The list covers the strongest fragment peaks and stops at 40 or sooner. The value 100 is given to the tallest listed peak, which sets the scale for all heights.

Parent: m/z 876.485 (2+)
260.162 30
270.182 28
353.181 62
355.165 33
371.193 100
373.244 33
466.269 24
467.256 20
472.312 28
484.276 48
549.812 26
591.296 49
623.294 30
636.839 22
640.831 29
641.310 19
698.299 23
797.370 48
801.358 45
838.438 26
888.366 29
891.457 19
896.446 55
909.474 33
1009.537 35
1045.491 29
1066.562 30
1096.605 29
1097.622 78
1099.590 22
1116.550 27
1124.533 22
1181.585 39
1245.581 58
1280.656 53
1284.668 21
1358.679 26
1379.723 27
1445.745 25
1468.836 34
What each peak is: 260.162 = y3; 270.182 = internal VLG; 353.181 = b3-H2O; 355.165 = internal PEQ; 371.193 = b3; 373.244 = y4; 466.269 = b4-H2O; 467.256 = b4-NH3; 472.312 = y5; 484.276 = b4; 838.438 = b7; 891.457 = b8-H2O; 909.474 = b8; 1181.585 = b11; 1280.656 = b12; 1379.723 = b13
ID: ELQLPEQASQGVVLGAL - 0.99
Molecular formula: C77H130N20O26; Calculated monoisotopic mass: 1750.9465 Da; Share of listed intensity explained: 43%; Protein: Lipoprotein (MXAN_4900, Q1D2R6); Residues: 53-69; Specificity: one end was not made by the enzyme; Order not shown by the fragments: E1-Q3, P5-Q7, S9-G11, G15-L17

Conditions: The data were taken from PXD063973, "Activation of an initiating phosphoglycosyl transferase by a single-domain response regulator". The sample was sourced from Myxococcus xanthus DK 1622. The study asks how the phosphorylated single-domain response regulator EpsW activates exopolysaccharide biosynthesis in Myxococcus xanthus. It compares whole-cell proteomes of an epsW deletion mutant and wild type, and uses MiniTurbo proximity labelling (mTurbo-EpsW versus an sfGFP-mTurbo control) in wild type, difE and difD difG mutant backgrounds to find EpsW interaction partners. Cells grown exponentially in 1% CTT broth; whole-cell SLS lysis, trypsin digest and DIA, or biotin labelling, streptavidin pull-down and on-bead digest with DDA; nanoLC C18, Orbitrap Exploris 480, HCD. Conditions of this sample: strain: DK1622 background; material: cells. The proteins underwent trypsin digestion. Instrument: Orbitrap Exploris 480; fragmentation: HCD.